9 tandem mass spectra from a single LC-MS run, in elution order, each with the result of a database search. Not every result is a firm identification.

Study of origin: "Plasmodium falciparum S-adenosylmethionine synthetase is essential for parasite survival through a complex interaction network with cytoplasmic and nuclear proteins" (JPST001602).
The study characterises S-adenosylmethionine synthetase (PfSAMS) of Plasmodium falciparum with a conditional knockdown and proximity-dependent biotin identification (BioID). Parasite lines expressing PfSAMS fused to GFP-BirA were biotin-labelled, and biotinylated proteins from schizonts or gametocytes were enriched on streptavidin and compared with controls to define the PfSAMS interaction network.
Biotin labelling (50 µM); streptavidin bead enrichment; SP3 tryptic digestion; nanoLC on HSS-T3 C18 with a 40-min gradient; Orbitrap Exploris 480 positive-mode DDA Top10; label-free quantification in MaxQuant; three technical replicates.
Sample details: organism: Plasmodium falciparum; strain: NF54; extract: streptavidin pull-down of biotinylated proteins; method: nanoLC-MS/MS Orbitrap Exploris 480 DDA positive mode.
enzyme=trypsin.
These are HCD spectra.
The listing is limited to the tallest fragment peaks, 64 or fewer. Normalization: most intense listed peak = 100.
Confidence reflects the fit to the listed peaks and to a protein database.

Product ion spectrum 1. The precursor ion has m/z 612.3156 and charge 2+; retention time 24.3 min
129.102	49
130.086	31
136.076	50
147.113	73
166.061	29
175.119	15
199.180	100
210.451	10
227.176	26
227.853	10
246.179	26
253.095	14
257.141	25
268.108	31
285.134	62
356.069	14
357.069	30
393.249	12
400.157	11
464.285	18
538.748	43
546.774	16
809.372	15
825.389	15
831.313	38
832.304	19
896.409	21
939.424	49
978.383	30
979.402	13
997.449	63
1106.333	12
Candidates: not identified
A peptide near this m/z would explain some peaks: FHDNMDAFVK (2+), giving y1 at 147.113, y2 at 246.179, b2 at 285.134, y3 at 393.249, y4 at 464.285, b7 at 831.313, y8 at 939.424, b8 at 978.383

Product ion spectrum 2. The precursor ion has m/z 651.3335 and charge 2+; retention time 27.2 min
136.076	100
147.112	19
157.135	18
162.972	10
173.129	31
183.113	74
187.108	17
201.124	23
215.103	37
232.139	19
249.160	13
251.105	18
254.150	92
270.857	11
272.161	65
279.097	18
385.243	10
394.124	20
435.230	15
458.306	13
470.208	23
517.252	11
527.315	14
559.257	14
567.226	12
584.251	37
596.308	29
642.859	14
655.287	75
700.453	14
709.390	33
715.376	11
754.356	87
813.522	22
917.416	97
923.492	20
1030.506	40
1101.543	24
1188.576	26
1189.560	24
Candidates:
* ISALYVANC[Carbamidomethyl]YK | 99%
Peak identities: imm Y at 136.076, y1 at 147.112, a2 at 173.129, b2-H2O at 183.113, b2 at 201.124, b3-H2O at 254.150, b3 at 272.161, b4 at 385.243, y3 at 470.208, y4-NH3 at 567.226, y4 at 584.251, y5 at 655.287, y6 at 754.356, y7 at 917.416, y8 at 1030.506, y9 at 1101.543, y10 at 1188.576

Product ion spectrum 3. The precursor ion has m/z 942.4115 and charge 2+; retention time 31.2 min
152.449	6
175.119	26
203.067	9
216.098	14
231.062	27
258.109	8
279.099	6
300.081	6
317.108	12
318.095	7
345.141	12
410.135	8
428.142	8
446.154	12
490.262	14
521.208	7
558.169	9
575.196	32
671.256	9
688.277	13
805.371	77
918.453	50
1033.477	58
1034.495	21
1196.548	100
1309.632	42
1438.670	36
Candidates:
* DDSQELYDIGEESLDR | 99%
Peak identities: y1 at 175.119, a2 at 203.067, int SQ at 216.098, b2 at 231.062, int QE at 258.109, int YD at 279.099, b3-H2O at 300.081, b3 at 318.095, int SQE at 345.141, b4-H2O at 428.142, b4 at 446.154, y4 at 490.262, b5-NH3 at 558.169, b5 at 575.196, b6-NH3 at 671.256, b6 at 688.277, y7 at 805.371, y8 at 918.453, y9 at 1033.477, y10 at 1196.548, y11 at 1309.632, y12 at 1438.670

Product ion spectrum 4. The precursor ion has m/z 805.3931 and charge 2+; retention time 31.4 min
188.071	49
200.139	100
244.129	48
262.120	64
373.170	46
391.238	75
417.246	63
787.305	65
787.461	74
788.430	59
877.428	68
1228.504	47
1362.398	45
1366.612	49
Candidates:
* DKENFVIEEDPFK | 90%
Peak identities: b2 at 244.129, b3 at 373.170, y3 at 391.238, y7 at 877.428

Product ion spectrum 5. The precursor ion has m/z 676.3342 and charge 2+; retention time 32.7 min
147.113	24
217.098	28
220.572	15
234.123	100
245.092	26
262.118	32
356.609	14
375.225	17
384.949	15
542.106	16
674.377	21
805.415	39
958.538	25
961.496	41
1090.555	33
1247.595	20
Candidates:
* NFEGVMEGIVEK | 99%
Peak identities: y1 at 147.113, a2 at 234.123, b2-NH3 at 245.092, b2 at 262.118, y3 at 375.225, y6 at 674.377, y7 at 805.415, y9 at 961.496, y10 at 1090.555

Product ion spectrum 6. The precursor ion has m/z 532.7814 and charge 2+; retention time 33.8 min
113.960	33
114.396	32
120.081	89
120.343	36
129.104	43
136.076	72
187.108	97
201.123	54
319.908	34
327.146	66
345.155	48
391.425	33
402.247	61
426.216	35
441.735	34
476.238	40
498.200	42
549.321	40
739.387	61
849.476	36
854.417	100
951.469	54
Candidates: unidentified

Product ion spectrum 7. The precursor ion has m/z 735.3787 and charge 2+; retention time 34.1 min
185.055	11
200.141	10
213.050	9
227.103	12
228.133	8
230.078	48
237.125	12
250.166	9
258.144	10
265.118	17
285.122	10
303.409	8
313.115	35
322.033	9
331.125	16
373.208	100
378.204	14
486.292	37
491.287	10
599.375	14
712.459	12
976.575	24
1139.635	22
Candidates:
* DNTYTYLILPEK | 99%
Peak identities: b2-NH3 at 213.050, int PE at 227.103, b2 at 230.078, int TY-CO at 237.125, y2-H2O at 258.144, int TY at 265.118, b3-H2O at 313.115, b3 at 331.125, y3 at 373.208, int TYL at 378.204, y4 at 486.292, int TYLI at 491.287, y5 at 599.375, y6 at 712.459, y8 at 976.575, y9 at 1139.635

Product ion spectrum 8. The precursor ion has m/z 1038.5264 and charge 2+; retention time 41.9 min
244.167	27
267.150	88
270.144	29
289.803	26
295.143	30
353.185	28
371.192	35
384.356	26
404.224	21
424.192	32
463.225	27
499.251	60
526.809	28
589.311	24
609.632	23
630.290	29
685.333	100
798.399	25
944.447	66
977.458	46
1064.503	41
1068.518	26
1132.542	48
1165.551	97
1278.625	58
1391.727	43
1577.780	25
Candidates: not identified

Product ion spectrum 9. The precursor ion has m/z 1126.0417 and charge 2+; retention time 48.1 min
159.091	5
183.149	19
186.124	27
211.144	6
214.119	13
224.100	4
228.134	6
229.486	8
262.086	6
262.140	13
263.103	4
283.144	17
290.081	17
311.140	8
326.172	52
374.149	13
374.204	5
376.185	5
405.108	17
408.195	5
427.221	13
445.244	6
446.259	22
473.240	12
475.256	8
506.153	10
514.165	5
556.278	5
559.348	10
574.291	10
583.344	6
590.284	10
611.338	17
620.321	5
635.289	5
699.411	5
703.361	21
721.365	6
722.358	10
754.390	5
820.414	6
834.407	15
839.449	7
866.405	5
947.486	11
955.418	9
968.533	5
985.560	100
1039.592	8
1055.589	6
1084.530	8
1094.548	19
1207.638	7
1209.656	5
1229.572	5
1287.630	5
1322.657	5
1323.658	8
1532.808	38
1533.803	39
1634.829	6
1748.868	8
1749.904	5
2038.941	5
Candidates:
* NVC[Carbamidomethyl]EDTPLDIFLMLDNDVK | 98%
Peak identities: a2 at 186.124, b2 at 214.119, int PLD at 326.172, b3 at 374.149, int DIF at 376.185, int C[Carbamidomethyl]ED at 405.108, int DTPL at 427.221, int LMLD at 473.240, y4 at 475.256, int C[Carbamidomethyl]EDT at 506.153, y5 at 590.284, int PLDIFL at 699.411, y6 at 703.361, y7 at 834.407, y8 at 947.486, y9 at 1094.548, y10 at 1207.638, y11 at 1322.657, y11 M+1 at 1323.658, y13 at 1532.808, y13 M+1 at 1533.803, y15 at 1748.868